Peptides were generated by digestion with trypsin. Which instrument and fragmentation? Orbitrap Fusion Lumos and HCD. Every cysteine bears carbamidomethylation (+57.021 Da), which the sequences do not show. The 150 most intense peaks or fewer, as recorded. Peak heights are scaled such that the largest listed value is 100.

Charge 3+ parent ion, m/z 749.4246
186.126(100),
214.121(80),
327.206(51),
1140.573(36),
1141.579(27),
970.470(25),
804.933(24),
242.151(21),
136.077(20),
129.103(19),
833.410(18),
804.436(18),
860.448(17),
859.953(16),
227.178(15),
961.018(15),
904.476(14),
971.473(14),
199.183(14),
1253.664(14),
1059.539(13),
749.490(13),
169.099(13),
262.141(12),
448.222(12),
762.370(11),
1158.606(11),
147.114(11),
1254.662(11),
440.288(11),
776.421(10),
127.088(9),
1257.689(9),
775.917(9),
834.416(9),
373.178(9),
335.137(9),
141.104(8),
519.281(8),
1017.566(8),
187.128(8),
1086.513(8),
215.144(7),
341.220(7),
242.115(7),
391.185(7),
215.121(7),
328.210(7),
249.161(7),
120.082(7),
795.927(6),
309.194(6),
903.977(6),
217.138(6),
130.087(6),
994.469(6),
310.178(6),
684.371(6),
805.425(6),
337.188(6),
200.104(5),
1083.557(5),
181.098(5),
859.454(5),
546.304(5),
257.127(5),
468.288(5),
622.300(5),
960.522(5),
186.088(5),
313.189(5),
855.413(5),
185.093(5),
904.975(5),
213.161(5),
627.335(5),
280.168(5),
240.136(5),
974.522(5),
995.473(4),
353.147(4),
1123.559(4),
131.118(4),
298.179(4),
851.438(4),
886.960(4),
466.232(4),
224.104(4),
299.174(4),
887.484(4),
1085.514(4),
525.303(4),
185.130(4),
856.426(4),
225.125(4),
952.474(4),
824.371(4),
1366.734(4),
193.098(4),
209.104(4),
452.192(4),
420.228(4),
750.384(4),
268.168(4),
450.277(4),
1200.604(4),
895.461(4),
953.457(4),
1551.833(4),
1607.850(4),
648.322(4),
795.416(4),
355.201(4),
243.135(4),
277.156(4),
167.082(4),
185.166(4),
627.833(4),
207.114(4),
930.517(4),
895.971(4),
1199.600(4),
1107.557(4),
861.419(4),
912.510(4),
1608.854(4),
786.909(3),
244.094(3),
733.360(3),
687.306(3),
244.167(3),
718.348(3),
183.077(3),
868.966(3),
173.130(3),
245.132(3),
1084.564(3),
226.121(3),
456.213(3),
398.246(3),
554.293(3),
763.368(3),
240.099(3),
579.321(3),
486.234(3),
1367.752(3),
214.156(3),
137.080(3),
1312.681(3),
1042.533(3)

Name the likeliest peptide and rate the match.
{"NVILAQGPSLIGIHANEKEDK": 0.90}

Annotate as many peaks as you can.
mz,ion
129.103,y1-H2O
130.087,y1-NH3
147.114,y1
167.082,internal PS-H2O
185.093,internal PS
185.130,internal LA
185.166,internal VI-CO
186.088,internal QG
186.126,a2
187.128,a2 M+1
199.183,internal IL-CO
200.104,internal AQ
209.104,internal HA
213.161,internal VI
214.121,b2
224.104,internal GPS-H2O
227.178,internal IL
242.115,internal GPS
244.094,internal NE
257.127,internal AQG
262.141,y2
280.168,internal PSL-H2O
298.179,internal PSL
309.194,b3-H2O
310.178,b3-NH3
313.189,internal LAQ
327.206,b3
328.210,b3 M+1
355.201,internal GPSL
373.178,y3-H2O
391.185,y3
440.288,b4
452.192,internal HANE
468.288,internal PSLIG
519.281,y4
627.335,y11(2+)
627.833,y11(2+) M+1
648.322,y5
762.370,y6
763.368,y6 M+1
775.917,y14(2+)
776.421,y14(2+) M+1
795.416,y15-H2O(2+)
795.927,y15-NH3(2+)
804.436,y15(2+)
804.933,y15(2+) M+1
833.410,y7
834.416,y7 M+1
859.454,y16-H2O(2+)
859.953,y16-NH3(2+)
860.448,y16-NH3(2+) M+1
895.461,y17-NH3(2+)
903.977,y17(2+)
960.522,y18(2+)
970.470,y8
971.473,y8 M+1
1083.557,y9
1084.564,y9 M+1
1123.559,y10-NH3
1140.573,y10
1141.579,y10 M+1
1253.664,y11
1254.662,y11 M+1
1366.734,y12
1607.850,y15
1608.854,y15 M+1

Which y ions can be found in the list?
y1, y2, y3, y4, y5, y6, y7, y8, y9, y10, y11, y12, y14, y15, y17 and y18.